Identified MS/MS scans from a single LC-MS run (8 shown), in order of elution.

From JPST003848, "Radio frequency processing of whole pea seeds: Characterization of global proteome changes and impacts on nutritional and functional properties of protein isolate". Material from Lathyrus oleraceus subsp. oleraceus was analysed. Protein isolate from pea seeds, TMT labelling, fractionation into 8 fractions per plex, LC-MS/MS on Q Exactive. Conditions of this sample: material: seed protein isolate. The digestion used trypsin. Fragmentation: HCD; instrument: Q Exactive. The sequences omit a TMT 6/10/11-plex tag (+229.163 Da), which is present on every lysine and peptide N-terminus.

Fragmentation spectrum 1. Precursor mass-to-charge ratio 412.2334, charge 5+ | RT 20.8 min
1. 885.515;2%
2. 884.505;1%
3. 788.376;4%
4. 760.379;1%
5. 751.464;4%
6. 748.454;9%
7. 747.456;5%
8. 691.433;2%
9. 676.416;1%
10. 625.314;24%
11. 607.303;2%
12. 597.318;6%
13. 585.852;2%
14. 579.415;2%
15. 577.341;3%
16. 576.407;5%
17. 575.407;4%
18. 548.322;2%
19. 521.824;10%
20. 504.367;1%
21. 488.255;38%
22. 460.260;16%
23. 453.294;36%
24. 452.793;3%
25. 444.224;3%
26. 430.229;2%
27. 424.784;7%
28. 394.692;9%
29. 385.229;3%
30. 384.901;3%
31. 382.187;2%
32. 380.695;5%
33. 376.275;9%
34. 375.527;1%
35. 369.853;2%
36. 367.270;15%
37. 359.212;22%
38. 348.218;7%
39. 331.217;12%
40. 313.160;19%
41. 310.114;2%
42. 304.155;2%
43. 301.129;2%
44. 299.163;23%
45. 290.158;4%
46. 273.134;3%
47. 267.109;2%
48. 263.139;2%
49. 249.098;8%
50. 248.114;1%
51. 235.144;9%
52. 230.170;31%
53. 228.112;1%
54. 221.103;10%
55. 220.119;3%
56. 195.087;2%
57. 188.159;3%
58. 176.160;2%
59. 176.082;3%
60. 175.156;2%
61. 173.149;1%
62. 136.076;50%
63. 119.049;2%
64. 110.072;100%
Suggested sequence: EEHYVQHGDKK [0.99]
Peak annotations:
376.275,y1
367.270,y2²⁺
424.784,y3²⁺
453.294,y4²⁺
521.824,y5²⁺
348.218,y5³⁺
585.852,y6²⁺
359.212,b1
488.255,b2
625.314,b3
313.160,b3²⁺
788.376,b4
394.692,b4²⁺
444.224,b5²⁺
577.341,y6-NH3²⁺
607.303,b3-H2O
304.155,b3-H2O²⁺
331.217,a1
460.260,a2
597.318,a3
760.379,a4
195.087,internal HG
235.144,internal YV-CO
249.098,internal EH-H2O
263.139,internal YV
267.109,internal EH
273.134,internal HY-CO
301.129,internal HY
310.114,internal HGD
110.072,immonium H
136.076,immonium Y
230.170,intact tag

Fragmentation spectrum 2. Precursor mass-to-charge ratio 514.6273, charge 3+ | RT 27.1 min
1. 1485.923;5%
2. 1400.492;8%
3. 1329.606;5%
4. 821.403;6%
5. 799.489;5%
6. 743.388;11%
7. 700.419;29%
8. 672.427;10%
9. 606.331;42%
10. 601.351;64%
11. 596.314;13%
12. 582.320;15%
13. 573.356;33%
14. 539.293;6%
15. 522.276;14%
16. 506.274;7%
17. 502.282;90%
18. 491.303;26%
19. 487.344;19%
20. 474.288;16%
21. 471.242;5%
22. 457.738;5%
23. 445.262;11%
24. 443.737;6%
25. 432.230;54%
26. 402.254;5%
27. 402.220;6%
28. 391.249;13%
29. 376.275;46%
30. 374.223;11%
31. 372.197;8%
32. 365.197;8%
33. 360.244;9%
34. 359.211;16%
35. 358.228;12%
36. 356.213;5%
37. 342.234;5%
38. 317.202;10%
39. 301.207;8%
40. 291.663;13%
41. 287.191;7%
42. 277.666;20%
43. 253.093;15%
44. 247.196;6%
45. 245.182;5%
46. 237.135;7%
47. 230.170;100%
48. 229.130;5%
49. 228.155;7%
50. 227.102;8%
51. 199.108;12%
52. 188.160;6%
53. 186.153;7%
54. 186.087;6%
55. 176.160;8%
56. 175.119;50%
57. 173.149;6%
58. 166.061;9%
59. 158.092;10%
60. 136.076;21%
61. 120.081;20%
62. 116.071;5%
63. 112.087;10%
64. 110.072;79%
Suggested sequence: GSQVVVHDDK [0.99]
Peak annotations:
376.275,y1
491.303,y2
606.331,y3
743.388,y4
372.197,y4²⁺
287.191,b1
374.223,b2
502.282,b3
601.351,b4
700.419,b5
799.489,b6
356.213,b2-H2O
474.288,a3
573.356,a4
672.427,a5
110.072,immonium H
230.170,intact tag

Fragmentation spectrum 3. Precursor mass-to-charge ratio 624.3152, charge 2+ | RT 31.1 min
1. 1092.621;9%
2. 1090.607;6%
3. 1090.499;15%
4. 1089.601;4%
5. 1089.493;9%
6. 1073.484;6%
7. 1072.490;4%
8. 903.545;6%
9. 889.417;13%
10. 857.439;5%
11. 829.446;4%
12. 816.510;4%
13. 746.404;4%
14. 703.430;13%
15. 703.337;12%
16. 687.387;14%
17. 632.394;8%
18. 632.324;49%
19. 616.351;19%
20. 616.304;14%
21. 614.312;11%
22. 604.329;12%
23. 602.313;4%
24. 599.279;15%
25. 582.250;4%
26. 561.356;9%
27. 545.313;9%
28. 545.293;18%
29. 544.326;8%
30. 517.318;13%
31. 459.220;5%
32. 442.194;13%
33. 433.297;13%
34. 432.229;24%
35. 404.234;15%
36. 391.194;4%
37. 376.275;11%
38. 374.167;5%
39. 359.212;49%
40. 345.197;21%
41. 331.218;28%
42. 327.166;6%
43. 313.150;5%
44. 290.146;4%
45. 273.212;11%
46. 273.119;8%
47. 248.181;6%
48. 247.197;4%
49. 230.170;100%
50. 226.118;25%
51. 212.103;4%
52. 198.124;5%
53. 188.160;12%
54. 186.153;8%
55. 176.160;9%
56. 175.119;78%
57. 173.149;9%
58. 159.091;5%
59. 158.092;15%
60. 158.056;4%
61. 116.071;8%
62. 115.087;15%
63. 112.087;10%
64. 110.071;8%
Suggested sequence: EWSPQTDR [0.99]
Peak annotations:
175.119,y1
290.146,y2
391.194,y3
616.304,y5
703.337,y6
889.417,y7
359.212,b1
545.293,b2
632.324,b3
857.439,b5
158.092,y1-NH3
273.119,y2-NH3
374.167,y3-NH3
599.279,y5-NH3
614.312,b3-H2O
331.218,a1
604.329,a3
829.446,a5
313.150,internal SPQ
327.166,internal PQT
442.194,internal PQTD
112.087,immonium R-NH3
159.091,immonium W
230.170,intact tag
Likely interfering peptide: DSIAAQGK/2 at m/z 624.37, with y1 376.275, b2 432.229, y2 433.297, b3 545.313, y3 561.356, b4 616.351, y4 632.394, b5 687.387, y5 703.430, y6 816.510, y7 903.545

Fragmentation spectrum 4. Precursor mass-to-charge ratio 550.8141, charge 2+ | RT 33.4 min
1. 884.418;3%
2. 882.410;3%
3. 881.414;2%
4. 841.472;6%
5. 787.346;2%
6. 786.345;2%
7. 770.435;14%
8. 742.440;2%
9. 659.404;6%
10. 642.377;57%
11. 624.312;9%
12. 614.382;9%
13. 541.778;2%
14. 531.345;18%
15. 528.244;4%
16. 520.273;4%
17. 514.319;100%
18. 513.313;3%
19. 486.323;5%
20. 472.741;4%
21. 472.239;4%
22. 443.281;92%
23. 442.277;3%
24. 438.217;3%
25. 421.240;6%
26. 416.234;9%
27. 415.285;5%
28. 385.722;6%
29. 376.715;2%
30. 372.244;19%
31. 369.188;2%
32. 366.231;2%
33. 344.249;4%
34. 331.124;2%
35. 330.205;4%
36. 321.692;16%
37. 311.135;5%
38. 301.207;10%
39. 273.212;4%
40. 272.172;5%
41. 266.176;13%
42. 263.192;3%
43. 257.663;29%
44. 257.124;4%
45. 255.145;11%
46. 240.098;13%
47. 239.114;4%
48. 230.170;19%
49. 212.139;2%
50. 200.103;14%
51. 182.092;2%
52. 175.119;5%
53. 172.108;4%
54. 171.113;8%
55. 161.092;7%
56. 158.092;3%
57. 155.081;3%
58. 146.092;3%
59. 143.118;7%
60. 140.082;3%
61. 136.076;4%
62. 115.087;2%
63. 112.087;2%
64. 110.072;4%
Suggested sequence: AAAAQQAVAA [0.90]
Peak annotations:
161.092,y2
301.207,b1
372.244,b2
443.281,b3
514.319,b4
642.377,b5
770.435,b6
841.472,b7
273.212,a1
344.249,a2
415.285,a3
486.323,a4
614.382,a5
742.440,a6
143.118,internal AV-CO
171.113,internal AV
172.108,internal AQ-CO
200.103,internal AQ
257.124,internal QQ
230.170,intact tag

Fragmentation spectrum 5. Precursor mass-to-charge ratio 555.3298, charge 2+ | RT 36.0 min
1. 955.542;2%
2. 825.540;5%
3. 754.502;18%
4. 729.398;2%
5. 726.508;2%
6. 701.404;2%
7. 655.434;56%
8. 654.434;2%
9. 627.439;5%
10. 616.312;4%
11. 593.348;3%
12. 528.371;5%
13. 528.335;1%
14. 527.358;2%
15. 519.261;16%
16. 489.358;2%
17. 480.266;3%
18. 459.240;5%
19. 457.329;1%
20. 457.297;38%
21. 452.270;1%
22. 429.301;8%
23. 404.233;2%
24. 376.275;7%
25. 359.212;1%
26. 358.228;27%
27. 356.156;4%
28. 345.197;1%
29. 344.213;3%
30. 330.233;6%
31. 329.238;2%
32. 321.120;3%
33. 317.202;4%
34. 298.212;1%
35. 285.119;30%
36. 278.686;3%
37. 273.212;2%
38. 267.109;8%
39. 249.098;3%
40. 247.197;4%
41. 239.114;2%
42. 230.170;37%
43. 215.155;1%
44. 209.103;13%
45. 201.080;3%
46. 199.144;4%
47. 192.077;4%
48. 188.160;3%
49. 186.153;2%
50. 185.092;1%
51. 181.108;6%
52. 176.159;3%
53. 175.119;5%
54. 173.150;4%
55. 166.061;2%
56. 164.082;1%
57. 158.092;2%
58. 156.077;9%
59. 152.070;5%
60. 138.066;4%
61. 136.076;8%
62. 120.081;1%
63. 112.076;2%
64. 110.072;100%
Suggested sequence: QVVVVAHE [0.95]
Peak annotations:
285.119,y2
356.156,y3
358.228,b1
457.297,b2
655.434,b4
754.502,b5
825.540,b6
267.109,y2-H2O
330.233,a1
429.301,a2
528.371,a3
627.439,a4
726.508,a5
181.108,internal AH-CO
199.144,internal VV
209.103,internal AH
298.212,internal VVV
110.072,immonium H
230.170,intact tag

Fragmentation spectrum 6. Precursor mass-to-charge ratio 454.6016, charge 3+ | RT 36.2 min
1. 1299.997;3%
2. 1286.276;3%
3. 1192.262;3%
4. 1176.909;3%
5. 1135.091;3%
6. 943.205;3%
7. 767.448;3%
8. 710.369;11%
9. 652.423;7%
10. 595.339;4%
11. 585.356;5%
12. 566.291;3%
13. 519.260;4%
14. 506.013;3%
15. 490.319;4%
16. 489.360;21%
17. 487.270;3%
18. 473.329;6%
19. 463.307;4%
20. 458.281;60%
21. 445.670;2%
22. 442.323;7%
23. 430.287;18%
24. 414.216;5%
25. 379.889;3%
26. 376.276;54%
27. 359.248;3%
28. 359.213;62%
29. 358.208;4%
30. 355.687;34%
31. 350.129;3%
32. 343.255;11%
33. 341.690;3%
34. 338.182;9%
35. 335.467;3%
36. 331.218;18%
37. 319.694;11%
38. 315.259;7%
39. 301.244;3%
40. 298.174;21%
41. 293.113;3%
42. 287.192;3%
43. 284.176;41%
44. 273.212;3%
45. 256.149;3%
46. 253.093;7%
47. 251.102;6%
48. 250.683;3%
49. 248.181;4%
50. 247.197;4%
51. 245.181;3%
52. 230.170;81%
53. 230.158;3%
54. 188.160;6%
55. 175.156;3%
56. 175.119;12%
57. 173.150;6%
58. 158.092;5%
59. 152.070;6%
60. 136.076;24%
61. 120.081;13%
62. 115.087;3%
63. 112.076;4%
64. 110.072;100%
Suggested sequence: EVHDYLK [0.99]
Peak annotations:
376.276,y1
489.360,y2
245.181,y2²⁺
652.423,y3
767.448,y4
359.213,b1
458.281,b2
595.339,b3
298.174,b3²⁺
710.369,b4
355.687,b4²⁺
359.248,y1-NH3
331.218,a1
430.287,a2
253.093,internal HD
110.072,immonium H
136.076,immonium Y
230.170,intact tag

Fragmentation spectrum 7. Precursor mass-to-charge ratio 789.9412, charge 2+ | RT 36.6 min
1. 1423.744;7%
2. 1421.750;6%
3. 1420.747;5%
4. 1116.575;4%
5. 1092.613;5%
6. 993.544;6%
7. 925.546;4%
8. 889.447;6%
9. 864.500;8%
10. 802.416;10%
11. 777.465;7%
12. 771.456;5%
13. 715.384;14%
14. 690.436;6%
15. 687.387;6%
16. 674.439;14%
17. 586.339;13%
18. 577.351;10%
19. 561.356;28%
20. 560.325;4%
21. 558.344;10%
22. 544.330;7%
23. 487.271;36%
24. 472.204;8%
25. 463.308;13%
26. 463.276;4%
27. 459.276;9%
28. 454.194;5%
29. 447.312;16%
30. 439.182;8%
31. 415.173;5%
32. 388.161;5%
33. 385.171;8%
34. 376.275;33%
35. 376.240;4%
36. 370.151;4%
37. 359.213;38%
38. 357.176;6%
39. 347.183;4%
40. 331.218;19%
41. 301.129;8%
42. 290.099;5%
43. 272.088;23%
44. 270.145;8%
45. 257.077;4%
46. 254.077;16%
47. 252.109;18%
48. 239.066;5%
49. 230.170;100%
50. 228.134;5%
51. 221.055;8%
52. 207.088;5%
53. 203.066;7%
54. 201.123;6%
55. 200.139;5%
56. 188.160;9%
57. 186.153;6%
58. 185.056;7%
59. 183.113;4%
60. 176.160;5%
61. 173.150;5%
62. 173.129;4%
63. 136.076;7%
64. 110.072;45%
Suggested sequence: EQVESSLNSK [0.99]
Peak annotations:
376.275,y1
463.308,y2
577.351,y3
690.436,y4
777.465,y5
864.500,y6
993.544,y7
1092.613,y8
359.213,b1
487.271,b2
586.339,b3
715.384,b4
802.416,b5
889.447,b6
1116.575,b8
560.325,y3-NH3
331.218,a1
459.276,a2
558.344,a3
687.387,a4
357.176,internal QVE
230.170,intact tag

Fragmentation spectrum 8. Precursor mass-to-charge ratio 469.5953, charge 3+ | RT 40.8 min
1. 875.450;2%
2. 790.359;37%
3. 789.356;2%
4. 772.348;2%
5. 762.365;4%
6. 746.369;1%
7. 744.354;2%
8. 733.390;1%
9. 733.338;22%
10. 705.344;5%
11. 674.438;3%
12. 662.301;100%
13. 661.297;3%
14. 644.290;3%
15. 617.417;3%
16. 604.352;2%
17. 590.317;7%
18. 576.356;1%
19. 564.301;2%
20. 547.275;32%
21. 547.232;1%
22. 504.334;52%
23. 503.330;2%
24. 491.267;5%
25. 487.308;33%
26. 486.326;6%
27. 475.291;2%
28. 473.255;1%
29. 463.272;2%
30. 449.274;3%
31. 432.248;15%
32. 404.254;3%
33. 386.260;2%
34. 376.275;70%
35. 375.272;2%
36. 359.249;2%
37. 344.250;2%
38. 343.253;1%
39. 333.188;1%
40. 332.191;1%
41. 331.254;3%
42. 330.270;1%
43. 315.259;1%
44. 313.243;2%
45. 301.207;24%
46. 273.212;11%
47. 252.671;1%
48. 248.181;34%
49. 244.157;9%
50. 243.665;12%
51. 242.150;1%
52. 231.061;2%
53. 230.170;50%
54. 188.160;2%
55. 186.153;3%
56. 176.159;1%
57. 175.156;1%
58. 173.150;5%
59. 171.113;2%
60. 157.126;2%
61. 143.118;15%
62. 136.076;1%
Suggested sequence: AMDDAGLQK [0.99]
Peak annotations:
376.275,y1
504.334,y2
252.671,y2²⁺
617.417,y3
674.438,y4
301.207,b1
432.248,b2
547.275,b3
662.301,b4
733.338,b5
790.359,b6
359.249,y1-NH3
486.326,y2-H2O
487.308,y2-NH3
244.157,y2-NH3²⁺
644.290,b4-H2O
772.348,b6-H2O
273.212,a1
404.254,a2
705.344,a5
762.365,a6
143.118,internal GL-CO
171.113,internal GL
231.061,internal DD
242.150,internal LQ
230.170,intact tag